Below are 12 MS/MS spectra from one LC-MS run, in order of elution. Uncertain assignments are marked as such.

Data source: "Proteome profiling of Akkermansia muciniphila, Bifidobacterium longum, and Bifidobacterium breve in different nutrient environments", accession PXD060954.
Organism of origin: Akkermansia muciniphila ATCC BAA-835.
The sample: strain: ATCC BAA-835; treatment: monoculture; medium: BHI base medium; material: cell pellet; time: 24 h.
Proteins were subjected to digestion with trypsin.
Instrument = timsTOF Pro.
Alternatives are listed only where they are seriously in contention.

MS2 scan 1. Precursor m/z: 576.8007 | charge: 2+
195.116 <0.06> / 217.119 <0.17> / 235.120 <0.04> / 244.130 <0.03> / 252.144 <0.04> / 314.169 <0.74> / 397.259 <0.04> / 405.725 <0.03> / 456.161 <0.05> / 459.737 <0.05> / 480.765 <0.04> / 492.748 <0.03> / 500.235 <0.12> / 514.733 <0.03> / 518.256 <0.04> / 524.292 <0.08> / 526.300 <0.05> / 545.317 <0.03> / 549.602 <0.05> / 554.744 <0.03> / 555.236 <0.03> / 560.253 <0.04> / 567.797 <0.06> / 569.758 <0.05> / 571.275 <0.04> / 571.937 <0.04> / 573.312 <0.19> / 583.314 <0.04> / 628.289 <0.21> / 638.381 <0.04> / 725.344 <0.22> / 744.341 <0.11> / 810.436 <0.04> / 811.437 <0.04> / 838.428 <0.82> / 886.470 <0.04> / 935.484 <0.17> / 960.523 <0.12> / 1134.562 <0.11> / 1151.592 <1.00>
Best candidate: not identified

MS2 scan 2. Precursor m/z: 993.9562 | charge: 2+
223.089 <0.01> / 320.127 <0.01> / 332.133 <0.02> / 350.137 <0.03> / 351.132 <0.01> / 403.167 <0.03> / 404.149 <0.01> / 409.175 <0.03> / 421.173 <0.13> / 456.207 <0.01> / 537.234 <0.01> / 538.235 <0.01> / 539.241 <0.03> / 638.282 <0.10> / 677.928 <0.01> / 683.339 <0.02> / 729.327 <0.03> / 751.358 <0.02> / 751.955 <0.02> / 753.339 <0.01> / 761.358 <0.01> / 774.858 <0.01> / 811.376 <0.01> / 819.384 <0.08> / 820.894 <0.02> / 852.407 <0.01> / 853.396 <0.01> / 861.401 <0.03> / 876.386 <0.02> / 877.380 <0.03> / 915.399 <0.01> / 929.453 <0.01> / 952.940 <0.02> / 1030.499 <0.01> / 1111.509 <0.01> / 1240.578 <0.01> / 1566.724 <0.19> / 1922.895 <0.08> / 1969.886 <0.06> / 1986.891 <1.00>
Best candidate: unidentified

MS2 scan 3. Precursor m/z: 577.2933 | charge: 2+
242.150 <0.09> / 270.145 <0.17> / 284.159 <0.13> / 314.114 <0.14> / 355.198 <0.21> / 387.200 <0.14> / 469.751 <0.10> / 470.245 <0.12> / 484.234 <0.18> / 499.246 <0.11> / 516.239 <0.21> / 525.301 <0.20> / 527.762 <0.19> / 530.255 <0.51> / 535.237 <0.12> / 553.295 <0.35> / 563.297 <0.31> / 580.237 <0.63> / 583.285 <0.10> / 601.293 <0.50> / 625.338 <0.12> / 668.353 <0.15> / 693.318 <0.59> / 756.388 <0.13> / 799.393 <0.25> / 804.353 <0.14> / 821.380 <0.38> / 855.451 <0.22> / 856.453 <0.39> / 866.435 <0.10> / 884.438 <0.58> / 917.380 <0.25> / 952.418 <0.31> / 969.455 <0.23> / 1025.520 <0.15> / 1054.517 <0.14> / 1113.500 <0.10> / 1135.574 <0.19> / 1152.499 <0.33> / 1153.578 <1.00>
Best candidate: YIIAYSMHR
Estimated confidence: uncertain, 50%
Fragment assignments:
242.150 <0.09> <unassigned> / 270.145 <0.17> <unassigned> / 284.159 <0.13> <unassigned> / 314.114 <0.14> <unassigned> / 355.198 <0.21> <unassigned> / 387.200 <0.14> <unassigned> / 469.751 <0.10> <unassigned> / 470.245 <0.12> <unassigned> / 484.234 <0.18> <unassigned> / 499.246 <0.11> <unassigned> / 516.239 <0.21> <unassigned> / 525.301 <0.20> <unassigned> / 527.762 <0.19> <unassigned> / 530.255 <0.51> <y4> / 535.237 <0.12> <unassigned> / 553.295 <0.35> <unassigned> / 563.297 <0.31> <unassigned> / 580.237 <0.63> <unassigned> / 583.285 <0.10> <unassigned> / 601.293 <0.50> <unassigned> / 625.338 <0.12> <unassigned> / 668.353 <0.15> <unassigned> / 693.318 <0.59> <y5> / 756.388 <0.13> <unassigned> / 799.393 <0.25> <unassigned> / 804.353 <0.14> <unassigned> / 821.380 <0.38> <unassigned> / 855.451 <0.22> <unassigned> / 856.453 <0.39> <unassigned> / 866.435 <0.10> <unassigned> / 884.438 <0.58> <unassigned> / 917.380 <0.25> <unassigned> / 952.418 <0.31> <unassigned> / 969.455 <0.23> <unassigned> / 1025.520 <0.15> <unassigned> / 1054.517 <0.14> <unassigned> / 1113.500 <0.10> <unassigned> / 1135.574 <0.19> <unassigned> / 1152.499 <0.33> <unassigned> / 1153.578 <1.00> <precursor>

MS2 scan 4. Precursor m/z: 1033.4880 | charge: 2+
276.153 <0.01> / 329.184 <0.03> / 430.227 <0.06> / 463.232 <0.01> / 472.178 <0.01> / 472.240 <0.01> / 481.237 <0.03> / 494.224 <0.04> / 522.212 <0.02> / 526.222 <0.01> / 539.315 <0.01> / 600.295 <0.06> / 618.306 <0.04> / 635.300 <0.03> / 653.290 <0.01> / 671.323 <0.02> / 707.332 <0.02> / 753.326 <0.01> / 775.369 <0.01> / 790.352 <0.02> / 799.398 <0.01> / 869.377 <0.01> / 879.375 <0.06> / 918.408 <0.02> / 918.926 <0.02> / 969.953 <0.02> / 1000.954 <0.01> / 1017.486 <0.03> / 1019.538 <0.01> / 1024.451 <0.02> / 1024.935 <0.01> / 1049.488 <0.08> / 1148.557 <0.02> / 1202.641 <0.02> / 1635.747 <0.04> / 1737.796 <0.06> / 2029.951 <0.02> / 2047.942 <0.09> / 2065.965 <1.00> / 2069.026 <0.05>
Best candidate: no reliable match

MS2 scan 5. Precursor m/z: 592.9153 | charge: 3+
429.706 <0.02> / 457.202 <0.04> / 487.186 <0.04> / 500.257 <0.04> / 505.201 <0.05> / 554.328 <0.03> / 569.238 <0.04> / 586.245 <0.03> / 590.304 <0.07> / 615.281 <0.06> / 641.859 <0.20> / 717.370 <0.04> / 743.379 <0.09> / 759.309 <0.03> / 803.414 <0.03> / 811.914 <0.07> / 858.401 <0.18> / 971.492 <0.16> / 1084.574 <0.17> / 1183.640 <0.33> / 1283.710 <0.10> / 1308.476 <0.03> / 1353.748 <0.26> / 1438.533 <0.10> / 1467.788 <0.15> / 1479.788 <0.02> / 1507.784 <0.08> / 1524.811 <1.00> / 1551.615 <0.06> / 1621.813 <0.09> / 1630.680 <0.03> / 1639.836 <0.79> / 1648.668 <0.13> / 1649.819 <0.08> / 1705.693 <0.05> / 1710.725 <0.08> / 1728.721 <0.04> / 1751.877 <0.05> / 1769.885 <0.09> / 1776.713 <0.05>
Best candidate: unassigned

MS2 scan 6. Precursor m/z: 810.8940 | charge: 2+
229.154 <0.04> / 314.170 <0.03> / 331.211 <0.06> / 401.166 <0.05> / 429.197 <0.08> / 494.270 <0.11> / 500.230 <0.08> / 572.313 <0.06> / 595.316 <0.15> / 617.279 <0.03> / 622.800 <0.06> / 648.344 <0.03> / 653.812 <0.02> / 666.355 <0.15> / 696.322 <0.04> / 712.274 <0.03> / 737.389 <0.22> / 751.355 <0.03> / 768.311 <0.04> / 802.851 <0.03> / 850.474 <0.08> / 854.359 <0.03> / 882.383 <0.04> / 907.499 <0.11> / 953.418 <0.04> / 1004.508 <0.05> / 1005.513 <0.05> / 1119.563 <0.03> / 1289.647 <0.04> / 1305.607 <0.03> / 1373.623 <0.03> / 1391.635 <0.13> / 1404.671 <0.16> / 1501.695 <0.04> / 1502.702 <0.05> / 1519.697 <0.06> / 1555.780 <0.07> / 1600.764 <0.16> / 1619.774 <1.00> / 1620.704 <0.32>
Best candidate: unknown

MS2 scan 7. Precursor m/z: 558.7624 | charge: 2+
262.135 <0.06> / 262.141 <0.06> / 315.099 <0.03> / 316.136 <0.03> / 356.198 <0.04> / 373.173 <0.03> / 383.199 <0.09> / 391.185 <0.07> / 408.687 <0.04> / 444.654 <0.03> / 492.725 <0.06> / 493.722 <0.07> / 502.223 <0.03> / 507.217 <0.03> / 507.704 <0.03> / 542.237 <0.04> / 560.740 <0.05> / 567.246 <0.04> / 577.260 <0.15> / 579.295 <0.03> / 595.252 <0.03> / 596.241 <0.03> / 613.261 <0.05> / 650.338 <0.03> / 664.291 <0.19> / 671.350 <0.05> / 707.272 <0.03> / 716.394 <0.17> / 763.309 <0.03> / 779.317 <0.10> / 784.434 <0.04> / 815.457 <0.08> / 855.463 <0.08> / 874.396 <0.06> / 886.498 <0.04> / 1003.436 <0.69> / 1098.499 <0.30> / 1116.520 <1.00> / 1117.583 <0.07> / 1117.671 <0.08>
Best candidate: no peptide assigned

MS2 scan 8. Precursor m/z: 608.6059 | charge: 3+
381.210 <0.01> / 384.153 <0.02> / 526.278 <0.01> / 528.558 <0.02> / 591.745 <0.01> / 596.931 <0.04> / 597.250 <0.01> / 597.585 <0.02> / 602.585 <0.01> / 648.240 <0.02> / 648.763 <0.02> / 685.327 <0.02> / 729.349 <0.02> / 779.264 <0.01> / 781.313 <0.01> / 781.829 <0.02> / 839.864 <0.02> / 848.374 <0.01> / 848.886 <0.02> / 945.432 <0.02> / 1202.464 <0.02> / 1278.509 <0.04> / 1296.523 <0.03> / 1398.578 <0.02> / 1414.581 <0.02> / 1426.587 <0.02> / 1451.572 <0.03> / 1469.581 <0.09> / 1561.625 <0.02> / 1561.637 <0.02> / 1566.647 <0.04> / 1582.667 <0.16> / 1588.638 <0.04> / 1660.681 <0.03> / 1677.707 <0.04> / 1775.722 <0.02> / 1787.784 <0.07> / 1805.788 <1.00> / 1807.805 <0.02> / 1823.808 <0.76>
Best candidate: unknown

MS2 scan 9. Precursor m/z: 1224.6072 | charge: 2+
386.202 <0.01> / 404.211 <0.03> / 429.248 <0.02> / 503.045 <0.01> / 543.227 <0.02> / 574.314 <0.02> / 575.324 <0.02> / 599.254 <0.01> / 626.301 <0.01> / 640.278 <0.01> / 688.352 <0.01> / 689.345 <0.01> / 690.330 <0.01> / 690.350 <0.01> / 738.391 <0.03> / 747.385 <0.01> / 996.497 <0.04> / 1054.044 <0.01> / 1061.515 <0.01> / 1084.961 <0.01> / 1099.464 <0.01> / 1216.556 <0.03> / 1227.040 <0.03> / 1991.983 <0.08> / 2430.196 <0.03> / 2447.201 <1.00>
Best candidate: unassigned

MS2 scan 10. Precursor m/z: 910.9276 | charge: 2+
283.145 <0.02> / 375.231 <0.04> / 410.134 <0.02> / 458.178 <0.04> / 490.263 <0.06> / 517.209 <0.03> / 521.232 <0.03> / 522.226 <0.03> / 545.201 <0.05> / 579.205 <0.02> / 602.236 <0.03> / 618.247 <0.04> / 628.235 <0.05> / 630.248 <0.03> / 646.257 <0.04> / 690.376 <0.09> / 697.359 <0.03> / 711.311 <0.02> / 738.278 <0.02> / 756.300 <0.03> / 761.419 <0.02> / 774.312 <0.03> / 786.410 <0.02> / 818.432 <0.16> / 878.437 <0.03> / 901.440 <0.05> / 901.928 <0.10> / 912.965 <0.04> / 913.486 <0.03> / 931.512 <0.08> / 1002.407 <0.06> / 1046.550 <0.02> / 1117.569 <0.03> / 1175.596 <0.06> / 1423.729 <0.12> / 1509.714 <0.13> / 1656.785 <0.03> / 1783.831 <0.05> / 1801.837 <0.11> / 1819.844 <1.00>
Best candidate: not identified
A peptide near this m/z would explain some peaks: YFM(+15.99)STGADLGASLDSLR/2 at m/z 910.43, with b3 (458.18), y4 (490.26), b5 (646.26), y6 (690.38), y7 (761.42), b7 (774.31), y8 (818.43), y10 (1046.55), y15 (1509.71), y16 (1656.79)

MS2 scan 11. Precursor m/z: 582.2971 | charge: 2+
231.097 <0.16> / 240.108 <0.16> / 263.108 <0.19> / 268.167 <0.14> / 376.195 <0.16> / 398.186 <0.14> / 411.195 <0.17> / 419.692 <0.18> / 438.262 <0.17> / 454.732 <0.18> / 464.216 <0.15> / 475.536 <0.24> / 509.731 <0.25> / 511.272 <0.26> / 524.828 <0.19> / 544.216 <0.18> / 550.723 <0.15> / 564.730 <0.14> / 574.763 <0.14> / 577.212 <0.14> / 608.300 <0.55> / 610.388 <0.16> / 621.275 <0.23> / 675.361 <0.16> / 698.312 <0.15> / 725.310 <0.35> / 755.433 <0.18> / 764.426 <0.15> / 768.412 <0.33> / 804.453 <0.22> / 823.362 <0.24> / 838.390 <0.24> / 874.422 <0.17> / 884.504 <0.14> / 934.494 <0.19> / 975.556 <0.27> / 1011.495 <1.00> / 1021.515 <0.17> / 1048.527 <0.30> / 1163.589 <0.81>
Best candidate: none found

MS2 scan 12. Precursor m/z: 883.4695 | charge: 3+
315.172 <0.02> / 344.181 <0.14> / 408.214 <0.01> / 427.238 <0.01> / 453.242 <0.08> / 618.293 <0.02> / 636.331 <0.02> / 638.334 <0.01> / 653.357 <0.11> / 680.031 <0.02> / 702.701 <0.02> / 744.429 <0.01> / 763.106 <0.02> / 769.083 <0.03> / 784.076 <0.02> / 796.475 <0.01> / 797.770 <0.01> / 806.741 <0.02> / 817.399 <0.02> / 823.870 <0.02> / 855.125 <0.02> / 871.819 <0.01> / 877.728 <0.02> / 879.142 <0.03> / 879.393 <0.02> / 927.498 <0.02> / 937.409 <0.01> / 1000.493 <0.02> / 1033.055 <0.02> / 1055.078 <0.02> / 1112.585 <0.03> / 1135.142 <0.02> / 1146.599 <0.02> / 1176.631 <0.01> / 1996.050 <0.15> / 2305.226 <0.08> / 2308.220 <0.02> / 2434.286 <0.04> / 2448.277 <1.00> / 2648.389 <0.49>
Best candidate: no confident match